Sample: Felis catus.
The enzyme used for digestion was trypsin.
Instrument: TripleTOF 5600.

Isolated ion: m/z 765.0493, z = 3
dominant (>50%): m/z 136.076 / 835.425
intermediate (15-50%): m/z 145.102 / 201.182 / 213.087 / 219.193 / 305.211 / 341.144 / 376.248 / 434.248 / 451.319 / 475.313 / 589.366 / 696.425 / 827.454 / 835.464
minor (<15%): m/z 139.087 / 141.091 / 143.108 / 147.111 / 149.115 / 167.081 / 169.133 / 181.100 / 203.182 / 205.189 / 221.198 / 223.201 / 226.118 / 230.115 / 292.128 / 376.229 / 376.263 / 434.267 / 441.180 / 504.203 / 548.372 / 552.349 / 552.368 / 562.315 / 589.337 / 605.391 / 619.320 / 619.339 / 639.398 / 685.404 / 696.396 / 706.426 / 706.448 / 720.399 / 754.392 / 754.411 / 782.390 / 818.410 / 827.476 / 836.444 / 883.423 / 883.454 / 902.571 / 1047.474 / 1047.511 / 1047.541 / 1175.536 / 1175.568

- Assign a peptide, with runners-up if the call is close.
  (itraq8)-AVNMDPDQYQMGSTK(itraq8) (99%)

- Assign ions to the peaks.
  451.319 = y1+ +K(itraq8); 552.368 = y2+ +T; 639.398 = y3+ +S; 696.425 = y4+ +G; 827.454 = y5+ +M; 376.248 = b1+ +(itraq8)-A; 475.313 = b2+ +V; 589.366 = b3+ +N; 720.399 = b4+ +M; 835.425 = b5+ +D; 1047.511 = b7+ +PD; 1175.568 = b8+ +Q; 818.410 = b5-NH3+; 213.087 = DP internal; 292.128 = QY internal; 341.144 = PDQ internal; 136.076 = imm. Y; 305.211 = whole tag

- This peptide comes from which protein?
  Myosin IF (MYO1F, A0ABI7ZIB5), residues 658 to 672.

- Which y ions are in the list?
  y1, y2, y3, y4 and y5.